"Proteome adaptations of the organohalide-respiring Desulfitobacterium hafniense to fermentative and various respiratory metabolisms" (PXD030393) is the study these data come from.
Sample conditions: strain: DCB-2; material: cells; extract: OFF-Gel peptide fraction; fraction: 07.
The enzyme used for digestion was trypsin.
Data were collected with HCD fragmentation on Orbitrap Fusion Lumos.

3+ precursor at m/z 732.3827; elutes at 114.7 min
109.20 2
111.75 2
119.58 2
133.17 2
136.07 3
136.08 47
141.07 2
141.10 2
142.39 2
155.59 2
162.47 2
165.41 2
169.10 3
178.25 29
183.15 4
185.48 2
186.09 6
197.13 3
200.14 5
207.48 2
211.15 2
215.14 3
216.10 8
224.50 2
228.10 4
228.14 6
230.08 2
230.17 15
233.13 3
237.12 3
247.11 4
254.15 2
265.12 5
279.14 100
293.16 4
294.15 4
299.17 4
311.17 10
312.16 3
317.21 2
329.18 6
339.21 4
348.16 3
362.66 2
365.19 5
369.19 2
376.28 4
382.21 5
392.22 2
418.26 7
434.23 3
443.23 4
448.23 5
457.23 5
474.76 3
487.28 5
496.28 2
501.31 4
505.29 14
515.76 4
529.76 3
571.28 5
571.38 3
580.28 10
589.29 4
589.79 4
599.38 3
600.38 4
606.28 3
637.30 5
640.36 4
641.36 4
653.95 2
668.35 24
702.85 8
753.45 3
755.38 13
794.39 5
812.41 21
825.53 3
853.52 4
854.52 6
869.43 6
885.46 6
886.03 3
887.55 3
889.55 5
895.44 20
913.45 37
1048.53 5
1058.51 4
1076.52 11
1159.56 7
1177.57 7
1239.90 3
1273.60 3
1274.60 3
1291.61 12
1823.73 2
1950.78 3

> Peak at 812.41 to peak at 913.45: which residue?
A difference of 101.04 is observed; it matches threonine (T), residue mass 101.05.

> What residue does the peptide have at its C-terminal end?
Tyrosine, i.e. Y.

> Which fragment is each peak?
- y2 +PY, 279.14
- y3 +L, 392.22
- b1 +(tmt)-S, 317.21
- b2 +T, 418.26
- b3 +S, 505.29
- b4 +Y, 668.35
- b5 +S, 755.38
- b6 +G, 812.41
- b7 +T, 913.45
- b8 +Y, 1076.52
- b9 +T, 1177.57
- b10 +N, 1291.61
- b3-H2O, 487.28
- b6-H2O, 794.39
- b7-H2O, 895.44
- b8-H2O, 1058.51
- b9-H2O, 1159.56
- b10-H2O, 1273.60
- a4, 640.36
- a7, 885.46
- a8, 1048.53
- int(LP-CO), 183.15
- int(AN), 186.09
- int(LT-H2O), 197.13
- int(NI-CO), 200.14
- int(LP), 211.15
- int(LT), 215.14
- int(TN), 216.10
- int(NI), 228.14
- int(TY-CO), 237.12
- int(TY-H2O), 247.11
- int(TY), 265.12
- int(NIA), 299.17
- int(TNI-H2O), 311.17
- int(TNI), 329.18
- Imm-Y, 136.08
- tag ion, 230.17
- b10-H2O iso1, 1274.60

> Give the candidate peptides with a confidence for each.
1) (tmt)-STSYSGTYTNIANLTLPY, 99%

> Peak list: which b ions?
b1, b2, b3, b4, b5, b6, b7, b8, b9 and b10.